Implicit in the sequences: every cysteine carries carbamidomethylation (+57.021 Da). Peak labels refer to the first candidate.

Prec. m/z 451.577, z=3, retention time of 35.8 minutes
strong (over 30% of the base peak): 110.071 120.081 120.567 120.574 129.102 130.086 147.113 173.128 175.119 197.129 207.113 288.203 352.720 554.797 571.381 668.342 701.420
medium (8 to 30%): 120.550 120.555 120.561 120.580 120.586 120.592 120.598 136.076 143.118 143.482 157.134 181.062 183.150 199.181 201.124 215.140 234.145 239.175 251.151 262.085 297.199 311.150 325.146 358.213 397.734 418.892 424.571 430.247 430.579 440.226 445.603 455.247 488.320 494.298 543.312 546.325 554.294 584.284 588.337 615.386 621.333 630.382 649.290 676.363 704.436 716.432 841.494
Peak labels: 147.113 = y1; 234.145 = y2; 494.298 = y4; 704.436 = y6; 352.720 = y6(2+); 841.494 = y7; 546.325 = y9(2+); 262.085 = b2; 649.290 = b5; 325.146 = b5(2+); 129.102 = y1-18; 130.086 = y1-17; 430.247 = precursor-64(3+); 358.213 = internal PLF; 110.071 = imm(H); 120.081 = imm(F); 430.579 = precursor-64(3+) M+1
Candidates: {"NM[Oxidation]HLHPLFLSK": 0.99}
Chemical formula: C62H97N17O15S; Calculated mass: 1351.7071 Da; Share of listed intensity explained: 28%; Bonds covered: 6 of 10; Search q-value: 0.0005; Neutral mass: 1351.709 Da

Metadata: The proteins underwent trypsin digestion. Mass spectrometer used: Orbitrap Ascend.